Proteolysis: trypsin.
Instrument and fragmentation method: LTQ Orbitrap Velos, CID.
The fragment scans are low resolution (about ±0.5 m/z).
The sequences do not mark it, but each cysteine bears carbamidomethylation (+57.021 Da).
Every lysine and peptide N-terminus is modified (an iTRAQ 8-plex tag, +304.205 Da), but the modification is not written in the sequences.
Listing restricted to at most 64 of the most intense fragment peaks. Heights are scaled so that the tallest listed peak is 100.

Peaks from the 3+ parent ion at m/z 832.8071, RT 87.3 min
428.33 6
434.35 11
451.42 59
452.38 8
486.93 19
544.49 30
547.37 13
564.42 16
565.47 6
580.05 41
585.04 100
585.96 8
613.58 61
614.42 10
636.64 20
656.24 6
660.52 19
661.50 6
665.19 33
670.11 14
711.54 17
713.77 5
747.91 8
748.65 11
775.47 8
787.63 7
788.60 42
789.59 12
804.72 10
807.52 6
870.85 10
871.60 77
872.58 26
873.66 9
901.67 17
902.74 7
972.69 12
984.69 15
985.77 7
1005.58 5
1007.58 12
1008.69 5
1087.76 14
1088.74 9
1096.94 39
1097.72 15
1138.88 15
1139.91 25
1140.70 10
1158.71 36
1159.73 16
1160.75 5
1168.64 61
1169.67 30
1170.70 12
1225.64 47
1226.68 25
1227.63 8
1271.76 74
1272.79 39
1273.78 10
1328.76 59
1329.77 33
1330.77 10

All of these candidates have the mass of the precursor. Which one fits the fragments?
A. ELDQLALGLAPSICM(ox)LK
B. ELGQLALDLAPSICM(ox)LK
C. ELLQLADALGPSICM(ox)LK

C, namely ELLQLADALGPSICM(ox)LK. b and y ions matched to peaks: 11 for A, 10 for B and 20 for C.

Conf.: almost certain, 99%
Ions assigned:
mz,ion
585.04,y7++
871.60,y4
1271.76,b9
1168.64,y7
613.58,y8++
1328.76,b10
451.42,y1
1225.64,y8
788.60,b4
580.05,b8++
1272.79,b9 isotope
1158.71,b8
665.19,b10++
1329.77,b10 isotope
1169.67,y7 isotope
872.58,y4 isotope
1226.68,y8 isotope
636.64,b9++
486.93,b6++
660.52,b3
901.67,b5
711.54,y3
1159.73,b8 isotope
564.42,y2
984.69,y5
670.11,y9++
1087.76,b7
547.37,b2
789.59,b4 isotope
972.69,b6
434.35,b1
804.72,b13-H2O++
1088.74,b7 isotope
452.38,y1 isotope
985.77,y5 isotope
902.74,b5 isotope
661.50,b3 isotope
565.47,y2 isotope
713.77,b11++